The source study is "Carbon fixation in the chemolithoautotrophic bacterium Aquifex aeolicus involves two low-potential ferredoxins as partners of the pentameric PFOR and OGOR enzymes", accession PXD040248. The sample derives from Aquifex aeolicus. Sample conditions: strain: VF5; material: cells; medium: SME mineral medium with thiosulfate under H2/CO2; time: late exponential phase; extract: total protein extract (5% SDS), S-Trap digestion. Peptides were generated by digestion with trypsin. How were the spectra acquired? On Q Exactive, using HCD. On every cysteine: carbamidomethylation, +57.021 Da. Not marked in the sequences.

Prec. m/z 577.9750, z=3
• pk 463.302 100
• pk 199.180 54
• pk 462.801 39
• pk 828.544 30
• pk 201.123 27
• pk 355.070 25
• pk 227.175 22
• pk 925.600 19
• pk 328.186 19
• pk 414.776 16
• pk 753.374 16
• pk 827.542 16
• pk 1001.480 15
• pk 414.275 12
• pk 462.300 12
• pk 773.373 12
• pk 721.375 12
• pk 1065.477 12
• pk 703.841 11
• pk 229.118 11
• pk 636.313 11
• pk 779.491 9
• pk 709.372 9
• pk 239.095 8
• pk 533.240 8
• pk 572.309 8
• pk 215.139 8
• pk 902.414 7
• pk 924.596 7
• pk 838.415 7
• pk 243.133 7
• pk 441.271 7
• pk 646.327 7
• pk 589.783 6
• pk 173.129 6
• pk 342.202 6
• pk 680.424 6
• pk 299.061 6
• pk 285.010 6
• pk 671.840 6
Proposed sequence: LIVDLIYEHGISGM(+15.99)R, probability 0.99
Error: +0.4 ppm
Bonds covered: 8 of 14
Protein's organism: Aquifex aeolicus
Precursor neutral mass: 1730.903 Da
Residues the ladder does not order: G10-R15
Ion assignments: 199.180 is a2 | 227.175 is b2 | 328.186 is int IVD | 342.202 is int DLI | 441.271 is b4 | 533.240 is y9^2 | 589.783 is y10^2 | 636.313 is y6 | 646.327 is y11^2 | 671.840 is y12-CH4SO^2 | 703.841 is y12^2 | 709.372 is y7-CH4SO | 721.375 is y13-CH4SO^2 | 753.374 is y13^2 | 773.373 is y7 | 838.415 is y8-CH4SO | 902.414 is y8 | 1001.480 is y9-CH4SO | 1065.477 is y9